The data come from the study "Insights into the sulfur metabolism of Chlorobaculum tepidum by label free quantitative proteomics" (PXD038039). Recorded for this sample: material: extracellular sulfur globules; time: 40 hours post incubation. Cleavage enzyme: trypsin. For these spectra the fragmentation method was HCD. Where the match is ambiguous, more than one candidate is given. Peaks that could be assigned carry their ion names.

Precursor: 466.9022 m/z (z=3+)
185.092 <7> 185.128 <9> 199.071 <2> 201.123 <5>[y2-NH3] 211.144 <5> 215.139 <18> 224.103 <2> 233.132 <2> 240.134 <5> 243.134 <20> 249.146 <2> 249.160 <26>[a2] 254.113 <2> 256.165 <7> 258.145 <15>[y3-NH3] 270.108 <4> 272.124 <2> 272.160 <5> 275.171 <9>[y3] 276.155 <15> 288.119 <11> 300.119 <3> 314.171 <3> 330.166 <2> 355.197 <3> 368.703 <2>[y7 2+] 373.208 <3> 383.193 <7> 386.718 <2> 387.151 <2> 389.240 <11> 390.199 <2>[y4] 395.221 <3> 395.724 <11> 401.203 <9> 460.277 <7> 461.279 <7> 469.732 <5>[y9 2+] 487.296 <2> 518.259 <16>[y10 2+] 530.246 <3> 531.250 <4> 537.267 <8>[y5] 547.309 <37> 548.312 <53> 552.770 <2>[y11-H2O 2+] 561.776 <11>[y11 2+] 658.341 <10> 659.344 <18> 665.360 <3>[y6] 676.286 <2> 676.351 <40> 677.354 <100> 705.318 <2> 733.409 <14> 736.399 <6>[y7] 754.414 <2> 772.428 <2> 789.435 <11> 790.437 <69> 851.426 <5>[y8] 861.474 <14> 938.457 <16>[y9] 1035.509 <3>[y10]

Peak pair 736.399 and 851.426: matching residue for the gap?
The gap equals 115.027 and corresponds to aspartate (D), which has a residue mass of 115.027.

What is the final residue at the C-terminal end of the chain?
Lysine (K)

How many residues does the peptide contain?
Residues: 13.

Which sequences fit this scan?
{"YLSPSDAKFDGAK": "very strong"}
Probable co-eluting peptide: AAIESALEK [z=2] - 256.165 -> b3; 276.155 -> y2; 389.240 -> y3; 460.277 -> y4; 547.309 -> y5; 676.351 -> y6; 789.435 -> y7